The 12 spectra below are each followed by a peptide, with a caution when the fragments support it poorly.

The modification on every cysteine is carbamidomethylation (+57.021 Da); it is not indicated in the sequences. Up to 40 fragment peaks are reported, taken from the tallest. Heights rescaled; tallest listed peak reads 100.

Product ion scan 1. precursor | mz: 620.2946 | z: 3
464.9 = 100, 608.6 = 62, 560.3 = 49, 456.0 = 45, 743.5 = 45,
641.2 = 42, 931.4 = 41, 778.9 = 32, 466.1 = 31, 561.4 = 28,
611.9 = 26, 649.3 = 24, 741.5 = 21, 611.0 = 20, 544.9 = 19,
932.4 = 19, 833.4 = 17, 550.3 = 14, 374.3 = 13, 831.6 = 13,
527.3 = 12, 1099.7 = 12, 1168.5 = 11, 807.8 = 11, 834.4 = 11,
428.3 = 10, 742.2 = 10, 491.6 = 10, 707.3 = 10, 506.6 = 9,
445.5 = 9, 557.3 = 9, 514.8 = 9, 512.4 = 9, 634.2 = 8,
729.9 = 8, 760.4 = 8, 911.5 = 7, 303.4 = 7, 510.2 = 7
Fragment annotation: y3 +AQR at 374.3 | y4 +A at 445.5 | y5 +D at 560.3 | y7 +SL at 760.4 | y8 +A at 831.6 | y9++ +P at 464.9 | b10 at 931.4 | b11++ +P at 514.8 | b12 +A at 1099.7 | b12++ at 550.3 | b16++ at 743.5 | b17++ +A at 778.9 | y4-NH3 at 428.3 | y9-NH3 at 911.5 | y9-H2O++ at 456.0 | b10-H3PO4 at 833.4 | b13-H2O at 1168.5 | b13-H3PO4++ at 544.9 | b14-H2O++ at 641.2 | b17-H3PO4++ at 729.9 | b10-H3PO4 M+1 at 834.4 | b10 M+1 at 932.4
Peptide matches:
* APTAS(+79.97)PTGPAPASLDAAQR: 60%
* APTASPT(+79.97)GPAPASLDAAQR: 25%
* APT(+79.97)ASPTGPAPASLDAAQR: 5%

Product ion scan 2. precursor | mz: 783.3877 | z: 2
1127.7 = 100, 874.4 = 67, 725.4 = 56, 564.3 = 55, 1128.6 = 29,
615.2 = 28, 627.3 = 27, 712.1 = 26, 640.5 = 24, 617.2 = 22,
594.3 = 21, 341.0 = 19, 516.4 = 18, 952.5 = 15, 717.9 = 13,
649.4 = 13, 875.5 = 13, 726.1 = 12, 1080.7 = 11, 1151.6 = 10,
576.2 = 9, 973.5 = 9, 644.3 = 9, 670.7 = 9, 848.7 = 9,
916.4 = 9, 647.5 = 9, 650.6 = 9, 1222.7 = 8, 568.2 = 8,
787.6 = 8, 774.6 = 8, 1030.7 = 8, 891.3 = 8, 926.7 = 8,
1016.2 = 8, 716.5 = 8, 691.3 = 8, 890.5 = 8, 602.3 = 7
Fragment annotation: y6 at 516.4 | y7 +T at 617.2 | y9 +GI at 787.6 | y10 +S at 874.4 | y11 +V at 973.5 | y12 +G at 1030.7 | y13 +P at 1127.7 | y13++ at 564.3 | y14++ +T at 615.2 | y15-H3PO4++ at 649.4 | b4-H3PO4 at 341.0 | b7-H3PO4 at 594.3 | b11-H3PO4 at 952.5 | b13-H3PO4 at 1080.7 | b14-H3PO4 at 1151.6 | b15-H3PO4 at 1222.7 | prec-H2O++ at 774.6 | y10 M+1 at 875.5 | y13 M+1 at 1128.6
Peptide matches:
* GLS(+79.97)TPGVSGITGAAAAR: 65%
* GLST(+79.97)PGVSGITGAAAAR: 30%

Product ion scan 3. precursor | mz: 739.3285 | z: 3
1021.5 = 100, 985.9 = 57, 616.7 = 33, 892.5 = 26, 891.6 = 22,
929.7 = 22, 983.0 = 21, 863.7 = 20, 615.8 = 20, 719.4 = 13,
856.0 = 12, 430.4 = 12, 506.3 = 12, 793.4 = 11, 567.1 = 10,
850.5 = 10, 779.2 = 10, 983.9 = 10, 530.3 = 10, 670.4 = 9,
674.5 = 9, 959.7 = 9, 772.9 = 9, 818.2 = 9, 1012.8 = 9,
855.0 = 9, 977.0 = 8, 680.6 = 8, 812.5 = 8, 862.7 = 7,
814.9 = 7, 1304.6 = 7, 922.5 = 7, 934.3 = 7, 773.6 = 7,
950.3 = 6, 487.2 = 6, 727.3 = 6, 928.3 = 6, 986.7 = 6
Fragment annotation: y4 at 506.3 | y7 +DAS at 779.2 | y8 +A at 850.5 | y19++ at 959.7 | b15++ at 719.4 | b17++ +DA at 812.5 | b18++ +S at 856.0 | b19++ +M(+15.99) at 929.7 | b20++ +L at 985.9 | b21++ +A at 1021.5 | y14-H2O at 1304.6 | b15-H3PO4++ at 670.4 | b20-H2O++ at 977.0
Peptide matches:
* VAQPM(+15.99)S(+79.97)PSSAATAAADASM(+15.99)LAR: 20%
* VAQPM(+15.99)SPSS(+79.97)AATAAADASM(+15.99)LAR: 15%
* VAQPM(+15.99)SPS(+79.97)SAATAAADASM(+15.99)LAR: 10%
* VAQPM(+15.99)SPSSAAT(+79.97)AAADASM(+15.99)LAR: 10%

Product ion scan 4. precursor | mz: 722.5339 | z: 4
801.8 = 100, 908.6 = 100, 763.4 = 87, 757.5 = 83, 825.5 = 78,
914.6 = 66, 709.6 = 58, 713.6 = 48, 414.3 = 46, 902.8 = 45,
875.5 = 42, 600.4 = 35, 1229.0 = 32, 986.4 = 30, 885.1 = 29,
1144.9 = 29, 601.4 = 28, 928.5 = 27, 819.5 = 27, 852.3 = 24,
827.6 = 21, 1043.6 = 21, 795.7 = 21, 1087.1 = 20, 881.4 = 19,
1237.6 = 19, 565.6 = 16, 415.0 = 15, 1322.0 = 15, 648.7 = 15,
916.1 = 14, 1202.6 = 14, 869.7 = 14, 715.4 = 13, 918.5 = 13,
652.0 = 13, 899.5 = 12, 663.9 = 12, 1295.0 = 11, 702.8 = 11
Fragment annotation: y4 at 414.3 | y6 +DA at 600.4 | y7 +D at 715.4 | b6 at 709.6 | b14++ at 827.6 | b15++ +D at 885.1 | b16++ +S at 928.5 | b18++ +DD at 1043.6 | b19++ +S at 1087.1 | b20++ +D at 1144.9 | b20+++ at 763.4 | b21+++ +D at 801.8 | b22++ +A at 1237.6 | b25+++ +PAV at 914.6 | y9-H2O at 899.5
Peptide matches:
* KKPEPESDSDEES(+79.97)DDSDDSDDAPAVK: 30%
* KKPEPESDS(+79.97)DEESDDSDDSDDAPAVK: 30%
* KKPEPES(+79.97)DSDEESDDSDDSDDAPAVK: 25%
* KKPEPESDSDEESDDS(+79.97)DDSDDAPAVK: 10%

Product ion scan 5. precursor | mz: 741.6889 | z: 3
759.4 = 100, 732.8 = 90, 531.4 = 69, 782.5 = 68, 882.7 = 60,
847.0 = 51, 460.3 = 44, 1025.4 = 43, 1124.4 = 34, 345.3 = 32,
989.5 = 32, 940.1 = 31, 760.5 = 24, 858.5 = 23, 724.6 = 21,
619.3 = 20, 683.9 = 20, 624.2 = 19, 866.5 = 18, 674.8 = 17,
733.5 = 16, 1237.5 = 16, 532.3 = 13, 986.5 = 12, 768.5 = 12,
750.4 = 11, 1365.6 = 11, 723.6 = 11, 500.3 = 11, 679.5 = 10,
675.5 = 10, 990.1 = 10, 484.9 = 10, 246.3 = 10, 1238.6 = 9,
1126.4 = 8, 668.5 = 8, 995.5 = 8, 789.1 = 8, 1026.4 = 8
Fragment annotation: y2 +AR at 246.3 | y3 +V at 345.3 | y4 +D at 460.3 | y5 +A at 531.4 | y7 +VE at 759.4 | y8 +V at 858.5 | y9 +Q at 986.5 | y12++ +EEL at 679.5 | b5 at 624.2 | b7 +EL at 866.5 | b8 +E at 995.5 | b9 +E at 1124.4 | b10 +L at 1237.5 | b10++ at 619.3 | b11 +Q at 1365.6 | b12++ +V at 732.8 | b13++ +V at 782.5 | b14++ +E at 847.0 | b15++ +A at 882.7 | b16++ +D at 940.1 | b17++ +V at 989.5 | b18++ +A at 1025.4 | y9-H2O++ at 484.9 | b7-H3PO4 at 768.5 | y5 M+1 at 532.3 | y7 M+1 at 760.5 | b10 M+1 at 1238.6
Peptide matches:
* SS(+79.97)LQQELEELQVVEADVAR: 60%
* S(+79.97)SLQQELEELQVVEADVAR: 35%

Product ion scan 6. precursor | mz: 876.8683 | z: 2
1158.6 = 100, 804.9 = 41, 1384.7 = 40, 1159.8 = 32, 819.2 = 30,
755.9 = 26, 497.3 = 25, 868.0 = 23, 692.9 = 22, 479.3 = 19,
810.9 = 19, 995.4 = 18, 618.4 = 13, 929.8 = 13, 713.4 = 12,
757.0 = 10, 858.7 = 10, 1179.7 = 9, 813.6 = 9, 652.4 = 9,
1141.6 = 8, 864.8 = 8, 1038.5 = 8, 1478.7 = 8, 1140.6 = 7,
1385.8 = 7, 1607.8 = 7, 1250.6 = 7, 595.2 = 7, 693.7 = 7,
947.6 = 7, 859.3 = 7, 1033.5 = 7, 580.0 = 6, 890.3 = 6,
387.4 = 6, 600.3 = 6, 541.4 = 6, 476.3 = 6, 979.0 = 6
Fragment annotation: y4 at 476.3 | y6 +AA at 618.4 | y9 +LSE at 947.6 | y12 +PGG at 1158.6 | y12++ at 580.0 | y14 +PE at 1384.7 | y14++ at 692.9 | y16++ +GS(+79.97) at 804.9 | b6 at 595.2 | y3-H2O at 387.4 | y6-H2O at 600.3 | y12-H2O at 1140.6 | y12-NH3 at 1141.6 | y16-H3PO4++ at 755.9 | b6-H3PO4 at 497.3 | b14-H3PO4 at 1179.7 | b15-H3PO4 at 1250.6 | prec-H2O++ at 868.0 | y12 M+1 at 1159.8 | y14 M+1 at 1385.8
Peptide matches:
* GSGS(+79.97)PEPGGLSEAAAEEK: 85%

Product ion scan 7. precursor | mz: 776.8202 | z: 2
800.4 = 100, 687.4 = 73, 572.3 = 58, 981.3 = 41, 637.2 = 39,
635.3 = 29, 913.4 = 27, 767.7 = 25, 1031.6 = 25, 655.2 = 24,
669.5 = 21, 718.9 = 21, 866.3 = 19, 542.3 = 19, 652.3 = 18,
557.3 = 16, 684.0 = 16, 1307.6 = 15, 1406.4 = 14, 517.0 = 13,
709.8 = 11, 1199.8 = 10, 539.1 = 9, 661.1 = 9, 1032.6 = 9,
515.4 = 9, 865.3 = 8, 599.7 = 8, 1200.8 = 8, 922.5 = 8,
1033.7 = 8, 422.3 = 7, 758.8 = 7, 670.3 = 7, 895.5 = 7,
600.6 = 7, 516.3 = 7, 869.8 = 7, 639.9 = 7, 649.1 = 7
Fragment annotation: y5 at 515.4 | y6 +G at 572.3 | y7 +D at 687.4 | y8 +L at 800.4 | y9 +I at 913.4 | b7 at 866.3 | b8 +D at 981.3 | b12 at 1307.6 | y9-H2O at 895.5 | y12-H3PO4++ at 649.1 | b5-H3PO4 at 542.3 | b6-H3PO4 at 655.2 | prec-H2O++ at 767.7
Peptide matches:
* ASS(+79.97)S(+79.97)FILDGPGDVK: 45%
* AS(+79.97)SS(+79.97)FILDGPGDVK: 25%
* AS(+79.97)S(+79.97)SFILDGPGDVK: 25%

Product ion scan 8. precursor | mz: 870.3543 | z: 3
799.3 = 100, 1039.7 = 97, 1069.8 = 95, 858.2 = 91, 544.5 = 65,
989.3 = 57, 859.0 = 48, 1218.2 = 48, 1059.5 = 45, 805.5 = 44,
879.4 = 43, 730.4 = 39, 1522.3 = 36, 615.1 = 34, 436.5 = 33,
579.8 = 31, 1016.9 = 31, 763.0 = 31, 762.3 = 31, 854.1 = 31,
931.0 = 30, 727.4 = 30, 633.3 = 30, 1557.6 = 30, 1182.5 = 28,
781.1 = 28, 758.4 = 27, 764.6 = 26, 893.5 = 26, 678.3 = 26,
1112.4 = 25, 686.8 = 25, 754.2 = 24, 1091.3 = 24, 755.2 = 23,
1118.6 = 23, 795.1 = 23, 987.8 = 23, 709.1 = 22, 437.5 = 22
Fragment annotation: y6 at 633.3 | y10++ at 544.5 | y11++ +A at 579.8 | y16++ at 893.5 | b7 at 709.1 | b14 at 1522.3 | b18++ at 989.3 | b19++ +T at 1039.7 | b21++ +GT at 1118.6 | b22++ +Q at 1182.5 | b23++ +A at 1218.2
Peptide matches:
* QPVEPASDDS(+79.97)DDDAPEEVTGTQAR: 35%
* QPVEPAS(+79.97)DDSDDDAPEEVTGTQAR: 25%

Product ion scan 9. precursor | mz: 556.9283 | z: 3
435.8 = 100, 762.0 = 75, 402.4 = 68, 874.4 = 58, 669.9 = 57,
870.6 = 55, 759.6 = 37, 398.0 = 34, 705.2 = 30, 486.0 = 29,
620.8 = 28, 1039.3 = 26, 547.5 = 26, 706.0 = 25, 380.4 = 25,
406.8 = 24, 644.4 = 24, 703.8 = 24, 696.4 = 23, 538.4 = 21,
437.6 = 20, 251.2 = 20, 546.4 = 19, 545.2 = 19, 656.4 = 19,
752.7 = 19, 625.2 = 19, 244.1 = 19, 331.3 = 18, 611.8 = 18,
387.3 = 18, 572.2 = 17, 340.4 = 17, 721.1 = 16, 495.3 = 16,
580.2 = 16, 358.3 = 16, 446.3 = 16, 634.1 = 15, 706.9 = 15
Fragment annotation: y3 +ALK at 331.3 | y4 +A at 402.4 | y6 +EL at 644.4 | y7 +D at 759.6 | y7++ at 380.4 | y8 +D at 874.4 | b6 at 696.4 | b7++ +V at 398.0 | b12++ at 669.9 | b14++ +AL at 762.0 | b8-H3PO4++ at 406.8 | b12-H3PO4++ at 620.8 | b13-H3PO4++ at 656.4
Peptide matches:
* QLES(+79.97)GTVDDELAALK: 90%
* QLESGT(+79.97)VDDELAALK: 10%

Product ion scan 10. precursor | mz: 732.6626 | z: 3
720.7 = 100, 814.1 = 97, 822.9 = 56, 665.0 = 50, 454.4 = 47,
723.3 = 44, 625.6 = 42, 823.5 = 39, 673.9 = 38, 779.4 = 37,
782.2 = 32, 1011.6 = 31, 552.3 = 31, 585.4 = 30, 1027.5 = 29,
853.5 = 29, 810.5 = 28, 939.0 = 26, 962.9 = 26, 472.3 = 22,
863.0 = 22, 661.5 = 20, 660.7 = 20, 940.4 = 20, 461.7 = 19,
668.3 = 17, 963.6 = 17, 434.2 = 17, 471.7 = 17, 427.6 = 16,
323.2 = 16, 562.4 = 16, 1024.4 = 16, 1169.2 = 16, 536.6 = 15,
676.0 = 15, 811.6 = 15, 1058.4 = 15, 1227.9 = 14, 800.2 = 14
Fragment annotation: y4 at 552.3 | y11++ at 585.4 | b4 at 472.3 | b8 at 782.2 | b9 +A at 853.5 | b9++ at 427.6 | b10 +S at 940.4 | b11 +S at 1027.5 | b18++ at 822.9 | b21++ +PS(+79.97)L at 1011.6 | y4-H3PO4 at 454.4 | y11-H3PO4++ at 536.6 | b15-H2O++ at 661.5 | b21-H3PO4++ at 962.9
Peptide matches:
* RGEEPAAAASSPSGAM(+15.99)ASPS(+79.97)LR: 80%
* RGEEPAAAASSPSGAM(+15.99)AS(+79.97)PSLR: 10%

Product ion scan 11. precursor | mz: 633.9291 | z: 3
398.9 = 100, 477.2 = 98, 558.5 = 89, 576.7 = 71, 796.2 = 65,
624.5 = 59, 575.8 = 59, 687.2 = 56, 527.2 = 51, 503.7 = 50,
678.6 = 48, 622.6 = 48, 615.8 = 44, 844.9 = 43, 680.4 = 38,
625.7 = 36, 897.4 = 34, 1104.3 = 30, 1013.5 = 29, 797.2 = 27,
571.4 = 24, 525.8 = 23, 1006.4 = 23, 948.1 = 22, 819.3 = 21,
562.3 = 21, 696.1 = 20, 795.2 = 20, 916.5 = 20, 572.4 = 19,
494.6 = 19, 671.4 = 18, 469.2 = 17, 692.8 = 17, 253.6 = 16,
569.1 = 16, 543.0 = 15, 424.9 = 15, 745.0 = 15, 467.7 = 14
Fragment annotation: y5 at 527.2 | y8 +PTA at 796.2 | y8++ at 398.9 | y9++ +R at 477.2 | y10++ +Y at 558.5 | y11++ +D at 615.8 | y12++ +E at 680.4 | y13++ +E at 745.0 | b7 at 948.1 | b8 +R at 1104.3 | y9-H2O++ at 467.7 | y12-H2O++ at 671.4 | y14-H2O++ at 819.3 | b8-H3PO4 at 1006.4 | b8-H3PO4++ at 503.7 | b11++ or b6-H3PO4 at 687.2 | y8 M+1 at 797.2
Peptide matches:
* (+42.01)-SDS(+79.97)EEDYRPTAPSAPR: 55%
* (+42.01)-S(+79.97)DSEEDYRPTAPSAPR: 35%

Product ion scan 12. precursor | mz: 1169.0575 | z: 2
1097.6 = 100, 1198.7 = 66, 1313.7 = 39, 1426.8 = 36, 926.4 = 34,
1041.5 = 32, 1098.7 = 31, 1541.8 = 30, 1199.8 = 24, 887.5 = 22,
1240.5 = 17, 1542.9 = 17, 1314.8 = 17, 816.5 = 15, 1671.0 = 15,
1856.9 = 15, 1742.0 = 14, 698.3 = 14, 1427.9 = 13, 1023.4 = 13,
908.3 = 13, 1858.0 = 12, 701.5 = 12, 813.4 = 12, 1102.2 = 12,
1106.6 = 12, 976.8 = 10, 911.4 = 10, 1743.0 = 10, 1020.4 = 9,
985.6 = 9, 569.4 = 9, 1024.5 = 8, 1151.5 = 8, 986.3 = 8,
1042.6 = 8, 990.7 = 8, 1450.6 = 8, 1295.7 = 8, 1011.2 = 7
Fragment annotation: y6 at 701.5 | y7 +D at 816.5 | y8 +A at 887.5 | y10 +PI at 1097.6 | y11 +T at 1198.7 | y12 +D at 1313.7 | y13 +L at 1426.8 | y14 +D at 1541.8 | y15 +E at 1671.0 | y16 +A at 1742.0 | y17 +D at 1856.9 | y18++ +L at 985.6 | b8 at 911.4 | b11 +LDT at 1240.5 | b13 +PI at 1450.6 | y12-H2O at 1295.7 | b6-H3PO4 at 569.4 | b7-H3PO4 at 698.3 | b8-H3PO4 at 813.4 | b9-H3PO4 at 926.4 | b10-H3PO4 at 1041.5 | b10-H3PO4 M+1 at 1042.6 | y10 M+1 at 1098.7 | y11 M+1 at 1199.8 | y12 M+1 at 1314.8 | y13 M+1 at 1427.9 | y14 M+1 at 1542.9 | y16 M+1 at 1743.0 | y17 M+1 at 1858.0
Peptide matches:
* SLS(+79.97)LDAEDLDTPIADLEQALK: 70%
* S(+79.97)LSLDAEDLDTPIADLEQALK: 25%

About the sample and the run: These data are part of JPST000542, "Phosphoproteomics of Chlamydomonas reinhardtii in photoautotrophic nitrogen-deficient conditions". The digest was prepared with trypsin. The experiment used LTQ Orbitrap as its mass spectrometer. Fragment m/z values are accurate only to about 0.5.